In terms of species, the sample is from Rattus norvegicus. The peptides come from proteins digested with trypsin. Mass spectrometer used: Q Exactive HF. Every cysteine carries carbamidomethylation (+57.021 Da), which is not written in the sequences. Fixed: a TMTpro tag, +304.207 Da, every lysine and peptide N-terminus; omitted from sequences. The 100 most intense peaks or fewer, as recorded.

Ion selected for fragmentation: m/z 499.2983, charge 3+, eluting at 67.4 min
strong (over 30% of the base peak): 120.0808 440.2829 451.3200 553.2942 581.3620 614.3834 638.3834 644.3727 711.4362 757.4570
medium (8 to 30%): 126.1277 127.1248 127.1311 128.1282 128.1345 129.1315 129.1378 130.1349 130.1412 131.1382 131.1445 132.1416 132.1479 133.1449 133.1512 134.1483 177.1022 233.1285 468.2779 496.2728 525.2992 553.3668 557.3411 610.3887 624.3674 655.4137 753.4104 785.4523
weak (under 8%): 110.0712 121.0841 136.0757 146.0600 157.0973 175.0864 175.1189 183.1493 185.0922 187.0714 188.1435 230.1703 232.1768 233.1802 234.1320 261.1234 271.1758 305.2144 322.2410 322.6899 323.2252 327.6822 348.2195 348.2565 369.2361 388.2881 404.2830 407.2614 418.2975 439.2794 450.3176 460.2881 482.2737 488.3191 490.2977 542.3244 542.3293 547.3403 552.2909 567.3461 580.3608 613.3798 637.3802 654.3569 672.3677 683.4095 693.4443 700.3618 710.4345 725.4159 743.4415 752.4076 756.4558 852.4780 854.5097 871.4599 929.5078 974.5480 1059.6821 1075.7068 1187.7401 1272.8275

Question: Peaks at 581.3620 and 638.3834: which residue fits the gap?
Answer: gap=57.0214; residue=glycine (G); residue mass=57.0215

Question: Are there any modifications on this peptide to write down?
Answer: No.

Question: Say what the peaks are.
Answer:
120.0808	Imm-F
121.0841	Imm-F 13C
126.1277	reporter
127.1248	reporter
127.1311	reporter
128.1282	reporter
128.1345	reporter
129.1315	reporter
129.1378	reporter
130.1349	reporter
130.1412	reporter
131.1382	reporter
131.1445	reporter
132.1416	reporter
132.1479	reporter
133.1449	reporter
133.1512	reporter
134.1483	reporter
136.0757	Imm-Y
233.1285	internal-PY-28
234.1320	internal-PY-28 13C
261.1234	internal-PY
305.2144	cleaved tag
418.2975	b1
451.3200	y1
553.3668	a2
581.3620	b2
610.3887	a3
614.3834	y2
638.3834	b3
711.4362	y3
757.4570	a4
785.4523	b4

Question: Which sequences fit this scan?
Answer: LYGFPYK
How sure: 98%

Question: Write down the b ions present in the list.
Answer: b1, b2, b3 and b4.

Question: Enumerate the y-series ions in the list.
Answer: y1, y2 and y3.

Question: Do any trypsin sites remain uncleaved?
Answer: No.

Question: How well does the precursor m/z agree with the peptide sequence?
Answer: Referenced to the computed m/z of 499.2983, the error is -0.1 ppm.